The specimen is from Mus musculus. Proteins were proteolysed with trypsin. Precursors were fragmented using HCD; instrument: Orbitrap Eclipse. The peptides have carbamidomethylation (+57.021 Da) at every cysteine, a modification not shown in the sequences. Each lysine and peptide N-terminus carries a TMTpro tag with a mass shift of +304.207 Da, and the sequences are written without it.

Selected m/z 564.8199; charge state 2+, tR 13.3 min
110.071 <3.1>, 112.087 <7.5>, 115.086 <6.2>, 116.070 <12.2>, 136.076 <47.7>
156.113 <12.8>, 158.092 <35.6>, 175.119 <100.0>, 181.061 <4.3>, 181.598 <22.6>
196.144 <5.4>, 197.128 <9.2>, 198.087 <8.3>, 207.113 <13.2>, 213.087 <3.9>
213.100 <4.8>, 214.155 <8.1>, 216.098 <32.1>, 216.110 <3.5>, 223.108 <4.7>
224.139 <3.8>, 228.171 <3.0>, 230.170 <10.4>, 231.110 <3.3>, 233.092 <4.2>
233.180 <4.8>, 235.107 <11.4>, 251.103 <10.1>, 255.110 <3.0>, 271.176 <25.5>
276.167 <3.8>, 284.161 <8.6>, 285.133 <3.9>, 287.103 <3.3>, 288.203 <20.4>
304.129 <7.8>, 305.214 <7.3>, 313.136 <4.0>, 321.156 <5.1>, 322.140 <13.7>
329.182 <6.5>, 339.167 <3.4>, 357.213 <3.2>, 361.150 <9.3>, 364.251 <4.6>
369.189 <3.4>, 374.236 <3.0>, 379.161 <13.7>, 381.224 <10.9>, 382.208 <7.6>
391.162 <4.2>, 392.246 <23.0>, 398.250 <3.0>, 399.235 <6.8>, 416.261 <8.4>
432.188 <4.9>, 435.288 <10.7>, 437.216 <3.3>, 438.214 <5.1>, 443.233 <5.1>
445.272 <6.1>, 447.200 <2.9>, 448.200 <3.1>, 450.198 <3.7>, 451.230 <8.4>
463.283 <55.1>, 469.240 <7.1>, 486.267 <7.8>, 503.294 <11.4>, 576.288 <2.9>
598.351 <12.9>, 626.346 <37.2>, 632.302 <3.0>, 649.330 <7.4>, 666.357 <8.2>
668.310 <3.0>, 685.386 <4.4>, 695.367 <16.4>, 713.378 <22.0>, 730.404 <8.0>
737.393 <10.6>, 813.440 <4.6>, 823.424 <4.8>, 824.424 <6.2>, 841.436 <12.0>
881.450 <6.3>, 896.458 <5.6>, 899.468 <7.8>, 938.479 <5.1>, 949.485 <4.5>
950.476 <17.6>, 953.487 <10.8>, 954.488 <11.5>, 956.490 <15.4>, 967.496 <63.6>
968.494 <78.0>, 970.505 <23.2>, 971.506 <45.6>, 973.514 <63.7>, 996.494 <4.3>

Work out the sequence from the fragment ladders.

With a charge of 2+, the precursor at m/z 564.8199 amounts to 1127.625 Da as a neutral molecule.

y-ion ladder, read starting at the C-terminus, from H2O plus a proton (19.018):
y1 175.119: +156.101 = R
y2 288.203: +113.084 = L/I
y3 416.261: +128.058 = Q
y4 503.294: +87.033 = S
y5 666.357: +163.063 = Y
y6 737.393: +71.036 = A
Remaining mass between the last y ion and MH+: 391.24 = S with the terminal +304.21

b ions read from the N-terminal end; the starting point is a proton (1.007):
b1 392.246: +391.239 = S with the terminal +304.21
b2 463.283: +71.037 = A
b3 626.346: +163.063 = Y
b4 713.378: +87.032 = S
b5 841.436: +128.058 = Q
Going from the last b ion to the whole peptide (MH+ minus water): 269.19 = maybe L/I + R; order not shown

The peptide in the match is SAYSQIR, at 1127.626 Da by calculation. The ladders do not distinguish L from I.

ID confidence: near certain
Marked peaks: y1 = 175.119; b2 = 463.283; immonium Y = 136.076; b3 = 626.346; y1-NH3 = 158.092; y2-NH3 = 271.176; b1 = 392.246; b4 = 713.378; y2 = 288.203; b4-H2O = 695.367; internal YSQ = 379.161; internal AYS = 322.140; a3 = 598.351; b5 = 841.436; y4 = 503.294; a2 = 435.288; y6 = 737.393; internal YSQ-H2O = 361.150; y3 = 416.261; y5 = 666.357; internal AYS-H2O = 304.129; y4-NH3 = 486.267; immonium R-NH3 = 112.087; y5-NH3 = 649.330; intact tag = 305.214; y3-NH3 = 399.235; internal SQI = 329.182; b2-H2O = 445.272; b5-H2O = 823.424; a1 = 364.251; a5 = 813.440; a4 = 685.386; internal AYSQ = 450.198; y3-H2O = 398.250